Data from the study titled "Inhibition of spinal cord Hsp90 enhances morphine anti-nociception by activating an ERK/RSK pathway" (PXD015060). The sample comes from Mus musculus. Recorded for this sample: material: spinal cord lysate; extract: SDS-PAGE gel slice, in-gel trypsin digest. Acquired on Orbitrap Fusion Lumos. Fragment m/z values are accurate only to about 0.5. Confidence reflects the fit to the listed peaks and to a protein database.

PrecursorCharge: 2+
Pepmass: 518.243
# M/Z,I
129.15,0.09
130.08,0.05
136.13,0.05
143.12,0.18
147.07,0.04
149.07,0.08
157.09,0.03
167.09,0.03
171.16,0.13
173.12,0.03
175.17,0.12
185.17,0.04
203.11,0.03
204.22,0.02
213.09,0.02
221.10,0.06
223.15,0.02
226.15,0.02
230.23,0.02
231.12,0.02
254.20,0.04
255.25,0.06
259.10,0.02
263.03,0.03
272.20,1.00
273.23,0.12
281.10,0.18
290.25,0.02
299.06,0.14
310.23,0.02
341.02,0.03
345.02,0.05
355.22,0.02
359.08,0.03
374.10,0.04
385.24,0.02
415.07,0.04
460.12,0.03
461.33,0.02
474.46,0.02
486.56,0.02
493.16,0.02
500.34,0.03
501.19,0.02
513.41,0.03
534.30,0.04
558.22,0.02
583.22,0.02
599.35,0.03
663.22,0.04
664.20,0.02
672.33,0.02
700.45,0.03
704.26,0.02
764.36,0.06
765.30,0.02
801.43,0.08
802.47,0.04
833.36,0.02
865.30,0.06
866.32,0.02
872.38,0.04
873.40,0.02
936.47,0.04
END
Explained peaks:
a2 143.12
b2 171.16
y1 175.17
y2 or b3 272.20
b4-H2O 355.22
y4 534.30
y5 663.22
y8 936.47
Top hit: VATTEM(+15.99)DPR (prob. 0.99)
Mods: oxidation on M6
Elemental formula: C41H70N12O17S
Matched intensity: 42%
Bonds covered: 5 of 8
From protein: EPM2A-interacting protein 1 (Epm2aip1, Q8VEH5)
Taxon: Mus musculus
Measured neutral mass: 1034.471 Da